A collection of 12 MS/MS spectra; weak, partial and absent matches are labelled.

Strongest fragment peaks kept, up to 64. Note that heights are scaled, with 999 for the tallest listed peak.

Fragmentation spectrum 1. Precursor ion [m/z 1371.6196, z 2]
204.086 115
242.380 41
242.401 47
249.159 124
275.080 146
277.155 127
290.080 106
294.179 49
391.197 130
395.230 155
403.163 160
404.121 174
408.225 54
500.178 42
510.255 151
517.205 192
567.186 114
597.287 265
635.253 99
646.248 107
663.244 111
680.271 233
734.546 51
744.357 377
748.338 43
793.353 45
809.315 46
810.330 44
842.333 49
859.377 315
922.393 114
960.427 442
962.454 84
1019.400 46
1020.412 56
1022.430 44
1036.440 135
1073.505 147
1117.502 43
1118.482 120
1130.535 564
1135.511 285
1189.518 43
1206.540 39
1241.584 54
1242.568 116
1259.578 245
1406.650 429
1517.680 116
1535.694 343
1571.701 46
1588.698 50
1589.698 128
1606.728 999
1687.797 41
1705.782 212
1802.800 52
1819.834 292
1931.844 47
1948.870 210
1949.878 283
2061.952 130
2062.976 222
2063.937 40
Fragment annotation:
249.159	a2
275.080	int NC[+57.0215]
277.155	b2
290.080	int C[+57.0215]E
294.179	y2
391.197	b3
395.230	y3
403.163	int C[+57.0215]EL
404.121	int NC[+57.0215]E
510.255	y4
517.205	int NC[+57.0215]EL
567.186	int YNC[+57.0215]E
597.287	y5
663.244	b5-17
680.271	b5
744.357	y6
793.353	b6
859.377	y7
922.393	b7
960.427	y8
1019.400	b8-17
1020.412	b8-17 iso1
1036.440	b8
1073.505	y9
1117.502	b9-18
1118.482	b9-17
1130.535	y10
1135.511	b9
1189.518	b10-17
1206.540	b10
1241.584	y11-18
1242.568	y11-17
1259.578	y11
1406.650	y12
1517.680	y13-18
1535.694	y13
1588.698	y14-18
1589.698	y14-17
1606.728	y14
1687.797	y15-18
1705.782	y15
1802.800	y16-17
1819.834	y16
1931.844	y17-17
1948.870	y17
1949.878	y17 iso1
2061.952	y18
Suggested sequence: IYNC[+57.0215]ELENVAEFEGLTDFSDTFK picked at isotope +1 - 90%
Matched intensity: 88%; Species: Homo sapiens; Neutral mass: 2741.225 Da (M+1 peak)

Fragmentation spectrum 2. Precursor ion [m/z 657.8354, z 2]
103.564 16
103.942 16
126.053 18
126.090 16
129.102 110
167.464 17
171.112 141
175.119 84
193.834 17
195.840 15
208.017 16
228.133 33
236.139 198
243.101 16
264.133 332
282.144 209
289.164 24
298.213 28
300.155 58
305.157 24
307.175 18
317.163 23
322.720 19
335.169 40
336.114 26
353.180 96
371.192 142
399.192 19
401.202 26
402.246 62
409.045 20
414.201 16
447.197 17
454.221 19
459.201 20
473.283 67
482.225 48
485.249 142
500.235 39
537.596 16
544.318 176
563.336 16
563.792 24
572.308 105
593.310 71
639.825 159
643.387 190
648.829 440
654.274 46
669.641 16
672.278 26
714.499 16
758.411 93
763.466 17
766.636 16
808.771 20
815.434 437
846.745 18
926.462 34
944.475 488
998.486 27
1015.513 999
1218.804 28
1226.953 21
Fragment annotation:
171.112	int VA
175.119	y1
228.133	int LN
282.144	b2-18
289.164	y2
300.155	b2
353.180	b3-18
371.192	b3
402.246	y3
473.283	y4
482.225	b4-18
500.235	b4
544.318	y5
563.792	y11-17(2+)
572.308	y11(2+)
643.387	y6
648.829	p-18(2+)
654.274	b6-18
672.278	b6
758.411	y7
815.434	y8
926.462	y9-18
944.475	y9
998.486	y10-17
1015.513	y10
Suggested sequence: [+42.0106]-EKAEGDVAALNR - 99%
Matched intensity: 71%; Species: Homo sapiens; Neutral mass: 1313.656 Da

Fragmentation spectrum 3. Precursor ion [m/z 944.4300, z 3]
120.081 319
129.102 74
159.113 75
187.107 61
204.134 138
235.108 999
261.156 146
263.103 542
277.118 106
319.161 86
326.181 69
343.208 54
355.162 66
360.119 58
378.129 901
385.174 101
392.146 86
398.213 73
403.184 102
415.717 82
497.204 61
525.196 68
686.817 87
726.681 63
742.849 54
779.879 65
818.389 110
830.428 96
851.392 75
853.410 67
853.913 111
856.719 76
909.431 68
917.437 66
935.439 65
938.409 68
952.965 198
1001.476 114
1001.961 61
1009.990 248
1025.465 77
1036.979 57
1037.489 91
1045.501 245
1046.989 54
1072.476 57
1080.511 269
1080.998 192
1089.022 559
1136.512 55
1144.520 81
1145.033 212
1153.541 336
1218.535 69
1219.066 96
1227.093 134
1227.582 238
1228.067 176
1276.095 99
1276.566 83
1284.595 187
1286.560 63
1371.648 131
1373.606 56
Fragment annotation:
120.081	F immonium
129.102	y1-18
235.108	a2
261.156	y2
263.103	b2
277.118	int FE
360.119	b3-18
378.129	b3
392.146	int DFE
398.213	y3
415.717	y6(2+)
497.204	a4
525.196	b4
779.879	y12(2+)
818.389	y20(3+)
830.428	y6
853.410	y13(2+)
853.913	y13(2+) iso1
917.437	y14(2+)
938.409	p-17(3+)
952.965	y15(2+)
1001.476	y16-17(2+)
1009.990	y16(2+)
1036.979	y17-17(2+)
1037.489	y17-17(2+) iso1
1045.501	y17(2+)
1080.511	y18-17(2+)
1089.022	y18(2+)
1145.033	y19-17(2+)
1153.541	y19(2+)
1227.093	y20(2+)
1276.566	b21-18(2+)
1284.595	y21(2+)
Suggested sequence: DFDFESANAQFNKEEIDREFHNK picked at isotope +1 - 90%
Matched intensity: 71%; Species: Homo sapiens; Neutral mass: 2830.268 Da (M+1 peak)

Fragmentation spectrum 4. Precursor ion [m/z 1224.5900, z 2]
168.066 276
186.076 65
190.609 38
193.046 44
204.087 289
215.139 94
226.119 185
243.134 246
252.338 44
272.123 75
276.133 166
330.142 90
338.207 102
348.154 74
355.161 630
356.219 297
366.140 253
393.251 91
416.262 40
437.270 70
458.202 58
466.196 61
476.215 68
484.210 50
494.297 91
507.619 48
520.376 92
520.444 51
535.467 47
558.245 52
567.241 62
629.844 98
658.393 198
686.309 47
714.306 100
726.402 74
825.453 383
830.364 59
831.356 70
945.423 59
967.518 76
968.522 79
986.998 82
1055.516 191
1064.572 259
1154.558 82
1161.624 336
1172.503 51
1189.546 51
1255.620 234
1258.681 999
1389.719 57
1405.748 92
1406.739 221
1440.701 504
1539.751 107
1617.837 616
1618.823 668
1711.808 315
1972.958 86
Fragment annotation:
330.142	b3-18
348.154	b3
355.161	int QPQ[+0.9840]
416.262	y3
458.202	b4-18
476.215	b4
629.844	y11(2+)
658.393	y5
831.356	b7
967.518	y8
968.522	y8 iso1
986.998	y17(2+)
1064.572	y9
1161.624	y10
1172.503	b10-18
1258.681	y11
1405.748	y12
1617.837	y14
1972.958	y17
Suggested sequence: EAFQPQ[+0.9840]EPDFPPPPPDLEQLR - 98%
Matched intensity: 40%; Species: Homo sapiens; Neutral mass: 2447.165 Da

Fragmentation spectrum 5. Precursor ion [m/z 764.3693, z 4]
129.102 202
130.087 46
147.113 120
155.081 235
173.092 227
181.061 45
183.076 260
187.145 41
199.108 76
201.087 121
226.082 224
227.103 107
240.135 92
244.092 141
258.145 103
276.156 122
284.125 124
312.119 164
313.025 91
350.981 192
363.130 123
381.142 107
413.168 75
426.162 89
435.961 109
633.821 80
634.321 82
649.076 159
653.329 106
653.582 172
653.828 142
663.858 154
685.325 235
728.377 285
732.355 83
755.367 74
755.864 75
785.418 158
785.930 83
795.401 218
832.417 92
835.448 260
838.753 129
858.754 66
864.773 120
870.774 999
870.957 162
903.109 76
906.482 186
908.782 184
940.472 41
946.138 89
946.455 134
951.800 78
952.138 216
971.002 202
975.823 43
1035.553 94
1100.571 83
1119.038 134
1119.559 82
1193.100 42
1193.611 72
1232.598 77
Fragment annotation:
129.102	y1-18
130.087	y1-17
147.113	y1
173.092	a2
183.076	b2-18
199.108	int PE-28
201.087	b2
226.082	int EN-18
227.103	int PE
244.092	int EN
258.145	y2-18
276.156	y2
284.125	int PEG
312.119	b3-18
413.168	int PEGE
426.162	b4-18
663.858	y11(2+)
728.377	y12(2+)
732.355	y6
795.401	y21(3+)
835.448	y14(2+)
870.774	y23(3+)
870.957	y15(2+)
906.482	y16(2+)
908.782	y24(3+)
951.800	y25(3+)
952.138	y25(3+) iso1
971.002	y17(2+)
Suggested sequence: EAENPEGEEKEAATLEVERPLPMEVEK picked at isotope +1 - 90%
Matched intensity: 58%; Species: Homo sapiens; Neutral mass: 3053.448 Da (M+1 peak)

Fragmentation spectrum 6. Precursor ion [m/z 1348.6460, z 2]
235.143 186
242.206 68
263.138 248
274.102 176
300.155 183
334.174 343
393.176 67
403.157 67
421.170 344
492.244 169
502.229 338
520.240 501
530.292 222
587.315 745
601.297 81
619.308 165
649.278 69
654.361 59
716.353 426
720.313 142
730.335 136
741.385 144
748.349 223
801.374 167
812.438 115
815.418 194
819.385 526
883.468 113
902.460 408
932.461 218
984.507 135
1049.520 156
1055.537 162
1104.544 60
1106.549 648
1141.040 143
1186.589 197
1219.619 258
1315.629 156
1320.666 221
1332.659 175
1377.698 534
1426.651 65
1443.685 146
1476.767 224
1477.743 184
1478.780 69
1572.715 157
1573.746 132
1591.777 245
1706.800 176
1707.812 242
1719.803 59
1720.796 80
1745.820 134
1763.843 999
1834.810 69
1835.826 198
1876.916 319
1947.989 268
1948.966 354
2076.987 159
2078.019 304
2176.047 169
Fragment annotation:
274.102	b3
300.155	int VEA
334.174	int FSV
393.176	a4
403.157	b4-18
421.170	b4
492.244	a5
502.229	b5-18
520.240	b5
530.292	y5
587.315	y6
601.297	b6-18
619.308	b6
716.353	y7
730.335	b7-18
748.349	b7
801.374	b8-18
815.418	y8
819.385	b8
902.460	y9
932.461	b9
1049.520	y10
1106.549	y11
1219.619	y12
1320.666	y13
1377.698	y14
1476.767	y15
1591.777	y16
1706.800	y17
1707.812	y17 iso1
1745.820	y18-18
1763.843	y18
1876.916	y19
1947.989	y20
2076.987	y21
2176.047	y22
Suggested sequence: SADFVVEAIGDDVGTLGFSVEGPSQAK picked at isotope +1 - 90%
Matched intensity: 72%; Species: Homo sapiens; Neutral mass: 2695.277 Da (M+1 peak)

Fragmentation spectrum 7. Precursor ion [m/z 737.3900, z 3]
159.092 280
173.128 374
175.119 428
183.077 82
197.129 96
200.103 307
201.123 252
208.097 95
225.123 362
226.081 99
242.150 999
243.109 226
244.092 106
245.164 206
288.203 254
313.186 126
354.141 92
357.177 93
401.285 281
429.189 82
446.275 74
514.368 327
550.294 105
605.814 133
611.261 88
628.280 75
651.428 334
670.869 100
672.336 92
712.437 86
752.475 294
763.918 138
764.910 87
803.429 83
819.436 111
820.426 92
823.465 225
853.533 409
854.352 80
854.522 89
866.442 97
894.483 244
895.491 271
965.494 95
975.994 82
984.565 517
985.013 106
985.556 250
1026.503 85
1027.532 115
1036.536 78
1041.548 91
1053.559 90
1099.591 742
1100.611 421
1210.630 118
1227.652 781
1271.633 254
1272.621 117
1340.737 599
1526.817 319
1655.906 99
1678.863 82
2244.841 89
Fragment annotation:
159.092	W immonium
175.119	y1
200.103	int QA
225.123	b2-17
242.150	b2
243.109	int QN
244.092	int QD
288.203	y2
313.186	b3
357.177	int LQD
401.285	y3
429.189	int NQW
514.368	y4
550.294	y9(2+)
605.814	y10-17(2+)
651.428	y5
670.869	y11(2+)
752.475	y6
763.918	y12(2+)
819.436	y13-17(2+)
853.533	y7
965.494	b8-17
975.994	y16-17(2+)
984.565	y8
1099.591	y9
1210.630	y10-17
1227.652	y10
1340.737	y11
1526.817	y12
Suggested sequence: LQAQNQWLQDMTTHLILR picked at isotope +1 - 90%
Matched intensity: 64%; Species: Homo sapiens; Neutral mass: 2209.148 Da (M+1 peak)

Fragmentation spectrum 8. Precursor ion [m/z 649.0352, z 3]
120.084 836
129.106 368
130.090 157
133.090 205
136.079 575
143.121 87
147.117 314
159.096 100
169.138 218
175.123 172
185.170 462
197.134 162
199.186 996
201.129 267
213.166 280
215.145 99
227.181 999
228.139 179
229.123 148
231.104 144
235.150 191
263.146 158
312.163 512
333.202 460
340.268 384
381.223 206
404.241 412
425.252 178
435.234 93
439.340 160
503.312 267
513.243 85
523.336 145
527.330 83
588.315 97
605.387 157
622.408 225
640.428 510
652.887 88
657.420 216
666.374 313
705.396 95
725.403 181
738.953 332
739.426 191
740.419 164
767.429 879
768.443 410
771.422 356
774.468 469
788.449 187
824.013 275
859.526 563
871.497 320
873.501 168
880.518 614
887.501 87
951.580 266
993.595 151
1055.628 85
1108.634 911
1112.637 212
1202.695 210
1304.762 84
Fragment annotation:
666.374	y5
993.595	y8
Suggested sequence: LLIVSN[+0.9840]PVDILTYVAWK - 35%; else LIIVSN[+0.9840]PVDILTYVAWK - 15%; else LLIVSNPVDILTYVAWK picked at isotope +1 - 10%; else something else - 40%
Neutral mass: 1944.084 Da

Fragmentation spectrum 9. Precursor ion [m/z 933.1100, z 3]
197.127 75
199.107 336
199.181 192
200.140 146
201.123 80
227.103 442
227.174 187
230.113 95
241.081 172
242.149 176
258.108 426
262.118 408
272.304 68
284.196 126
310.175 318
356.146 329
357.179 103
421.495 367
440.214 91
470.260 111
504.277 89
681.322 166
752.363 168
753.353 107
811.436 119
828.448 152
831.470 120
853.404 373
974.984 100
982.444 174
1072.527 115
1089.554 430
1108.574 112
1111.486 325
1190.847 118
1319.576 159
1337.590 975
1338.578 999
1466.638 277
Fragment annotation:
199.107	int EP-28
199.181	a2
201.123	int TV
227.103	int EP
227.174	b2
230.113	int QE-28
242.149	int IQ
258.108	int QE
262.118	int FN
284.196	b3
310.175	y2
356.146	int EPE
357.179	int LGAD
470.260	b5
681.322	y5
752.363	y6
828.448	b9
853.404	y7
982.444	y8
1072.527	b11-17
1089.554	b11
1111.486	y9
1319.576	y11-18
1337.590	y11
1466.638	y12
Suggested sequence: LLGADSATVFNIQEPEEETANQEYK picked at isotope +1 - 85%; else something else - 15%
Matched intensity: 71%; Species: Homo sapiens; Neutral mass: 2796.308 Da (M+1 peak)

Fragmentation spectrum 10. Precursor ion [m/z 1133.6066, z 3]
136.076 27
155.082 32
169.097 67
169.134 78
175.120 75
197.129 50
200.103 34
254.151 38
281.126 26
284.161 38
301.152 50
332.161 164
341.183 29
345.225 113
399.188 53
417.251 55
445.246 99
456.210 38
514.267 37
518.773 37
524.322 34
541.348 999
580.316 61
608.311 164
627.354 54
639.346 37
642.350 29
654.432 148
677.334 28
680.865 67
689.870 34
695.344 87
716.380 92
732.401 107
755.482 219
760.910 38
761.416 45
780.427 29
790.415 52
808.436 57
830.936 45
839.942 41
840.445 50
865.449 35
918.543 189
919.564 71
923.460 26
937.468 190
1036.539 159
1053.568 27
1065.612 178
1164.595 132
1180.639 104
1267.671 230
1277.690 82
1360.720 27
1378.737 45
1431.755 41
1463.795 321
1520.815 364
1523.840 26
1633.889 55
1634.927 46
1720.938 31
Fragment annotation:
136.076	Y immonium
155.082	int GP
169.097	b2
169.134	int PV-28
175.120	y1
197.129	int PV
200.103	int AQ
254.151	int GPV
284.161	int PVS
301.152	int TAQ
332.161	b3
341.183	int GPVS
345.225	y3
399.188	int PVSD
417.251	a4
445.246	b4
524.322	y5-17
541.348	y5
580.316	a5
608.311	b5
654.432	y6
677.334	b6-18
695.344	b6
732.401	y13(2+)
755.482	y7
760.910	y14(2+)
761.416	y14(2+) iso1
790.415	b7-18
918.543	y8
937.468	b8
1036.539	b9
1065.612	y9
1164.595	b10
1180.639	y10
1267.671	y11
1277.690	b11
1360.720	b12-18
1378.737	b12
1431.755	b13-18
1463.795	y13
1520.815	y14
1633.889	y15
1720.938	y16
Suggested sequence: PAYLYSLEVQLTAQTSLGPVSDFYTLPVGIR - 99%
Matched intensity: 85%; Species: Homo sapiens; Neutral mass: 3397.798 Da

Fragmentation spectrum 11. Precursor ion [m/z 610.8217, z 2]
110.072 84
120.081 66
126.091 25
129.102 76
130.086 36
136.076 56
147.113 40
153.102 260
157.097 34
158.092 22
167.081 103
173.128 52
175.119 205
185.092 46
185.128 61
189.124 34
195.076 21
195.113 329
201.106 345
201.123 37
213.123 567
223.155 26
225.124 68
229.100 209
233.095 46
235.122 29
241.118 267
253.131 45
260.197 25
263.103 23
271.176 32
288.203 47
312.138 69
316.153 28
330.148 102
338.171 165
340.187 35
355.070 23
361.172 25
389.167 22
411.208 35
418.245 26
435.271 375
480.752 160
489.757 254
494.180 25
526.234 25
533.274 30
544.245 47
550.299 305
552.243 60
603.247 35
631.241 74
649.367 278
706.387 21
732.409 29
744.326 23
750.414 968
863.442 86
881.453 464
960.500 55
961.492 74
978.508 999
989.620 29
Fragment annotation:
120.081	F immonium
158.092	y1-17
173.128	int TV-28
175.119	y1
201.106	int PM-28
201.123	int TV
225.124	b2-18
229.100	int PM
233.095	int MT
263.103	int DF
271.176	y2-17
288.203	y2
312.138	int PMT-18
316.153	int TVD
330.148	int PMT
340.187	b3
418.245	y3-17
435.271	y3
480.752	y8-18(2+)
489.757	y8(2+)
533.274	y4-17
544.245	int PMTVD
550.299	y4
649.367	y5
732.409	y6-18
750.414	y6
863.442	y7-18
881.453	y7
960.500	y8-18
978.508	y8
Suggested sequence: [+42.0106]-SIPMTVDFIR - 99%
Matched intensity: 66%; Species: Homo sapiens; Neutral mass: 1219.629 Da

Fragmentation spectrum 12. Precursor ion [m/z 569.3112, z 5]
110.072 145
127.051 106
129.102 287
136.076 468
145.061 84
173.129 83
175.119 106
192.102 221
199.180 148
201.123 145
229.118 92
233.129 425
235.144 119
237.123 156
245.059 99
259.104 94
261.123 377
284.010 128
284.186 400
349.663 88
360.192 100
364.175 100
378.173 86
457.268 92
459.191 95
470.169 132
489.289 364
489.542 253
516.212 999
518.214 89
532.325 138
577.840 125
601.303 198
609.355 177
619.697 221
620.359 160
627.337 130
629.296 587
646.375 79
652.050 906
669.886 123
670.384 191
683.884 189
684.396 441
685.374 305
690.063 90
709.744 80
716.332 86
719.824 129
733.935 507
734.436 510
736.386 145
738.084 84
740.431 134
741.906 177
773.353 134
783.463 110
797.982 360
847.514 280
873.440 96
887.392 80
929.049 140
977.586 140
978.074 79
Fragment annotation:
129.102	y1-18
136.076	Y immonium
201.123	y2-17
259.104	int SGN
360.192	int PYV
532.325	y13(3+)
577.840	y9(2+)
619.697	y15(3+)
652.050	y16(3+)
684.396	y11(2+)
690.063	y17(3+)
733.935	y12(2+)
734.436	y12(2+) iso1
738.084	y19(3+)
797.982	y13(2+)
847.514	y14(2+)
929.049	y15(2+)
977.586	y16(2+)
Suggested sequence: MDITGLSGNPYVKVNVYYGRKRIAK - 90%
Matched intensity: 38%; Species: Homo sapiens; Neutral mass: 2841.520 Da

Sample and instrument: This one is from Homo sapiens. Protease used: trypsin. Fragmentation was carried out by HCD.